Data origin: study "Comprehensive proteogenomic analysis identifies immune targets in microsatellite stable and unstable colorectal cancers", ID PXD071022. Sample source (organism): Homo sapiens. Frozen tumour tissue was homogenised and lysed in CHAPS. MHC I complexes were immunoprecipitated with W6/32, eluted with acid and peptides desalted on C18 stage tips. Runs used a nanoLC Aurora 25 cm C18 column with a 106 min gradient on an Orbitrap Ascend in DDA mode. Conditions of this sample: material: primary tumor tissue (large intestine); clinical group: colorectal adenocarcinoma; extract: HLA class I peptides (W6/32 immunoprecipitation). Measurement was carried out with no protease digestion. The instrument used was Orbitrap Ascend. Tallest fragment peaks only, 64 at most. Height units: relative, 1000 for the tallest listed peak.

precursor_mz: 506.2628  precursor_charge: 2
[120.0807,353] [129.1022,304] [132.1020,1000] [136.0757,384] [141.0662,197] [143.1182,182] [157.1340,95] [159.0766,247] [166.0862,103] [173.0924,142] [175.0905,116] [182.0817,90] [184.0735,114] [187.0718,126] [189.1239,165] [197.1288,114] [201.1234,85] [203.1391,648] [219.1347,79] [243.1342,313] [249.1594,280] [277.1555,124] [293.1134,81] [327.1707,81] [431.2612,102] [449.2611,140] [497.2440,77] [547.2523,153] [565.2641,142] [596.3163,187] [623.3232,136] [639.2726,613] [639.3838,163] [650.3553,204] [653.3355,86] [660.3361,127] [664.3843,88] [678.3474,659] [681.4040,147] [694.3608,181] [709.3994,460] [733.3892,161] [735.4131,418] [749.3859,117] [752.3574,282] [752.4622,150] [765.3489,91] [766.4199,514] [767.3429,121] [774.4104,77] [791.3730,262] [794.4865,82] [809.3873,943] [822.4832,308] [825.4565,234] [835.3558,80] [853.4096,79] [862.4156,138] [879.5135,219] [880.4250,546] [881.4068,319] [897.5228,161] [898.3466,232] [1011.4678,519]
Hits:
- GESKYLMAL (confidence 0.99)
Elemental formula: C45H74N10O14S; Intensity explained: 38%; Bonds covered: 5 of 8
Identified fragments:
[120.0807,353][none] [129.1022,304][none] [132.1020,1000][y1] [136.0757,384][imm. Y] [141.0662,197][none] [143.1182,182][none] [157.1340,95][none] [159.0766,247][a2] [166.0862,103][none] [173.0924,142][none] [175.0905,116][none] [182.0817,90][none] [184.0735,114][none] [187.0718,126][b2] [189.1239,165][none] [197.1288,114][none] [201.1234,85][none] [203.1391,648][y2] [219.1347,79][none] [243.1342,313][none] [249.1594,280][none] [277.1555,124][none] [293.1134,81][none] [327.1707,81][none] [431.2612,102][none] [449.2611,140][none] [497.2440,77][none] [547.2523,153][b5-H2O] [565.2641,142][b5] [596.3163,187][none] [623.3232,136][none] [639.2726,613][none] [639.3838,163][none] [650.3553,204][a6] [653.3355,86][none] [660.3361,127][b6-H2O] [664.3843,88][none] [678.3474,659][b6] [681.4040,147][none] [694.3608,181][none] [709.3994,460][none] [733.3892,161][none] [735.4131,418][none] [749.3859,117][none] [752.3574,282][none] [752.4622,150][none] [765.3489,91][none] [766.4199,514][none] [767.3429,121][none] [774.4104,77][none] [791.3730,262][b7-H2O] [794.4865,82][none] [809.3873,943][b7] [822.4832,308][none] [825.4565,234][y7] [835.3558,80][none] [853.4096,79][none] [862.4156,138][b8-H2O] [879.5135,219][none] [880.4250,546][b8] [881.4068,319][none] [897.5228,161][none] [898.3466,232][none] [1011.4678,519][none]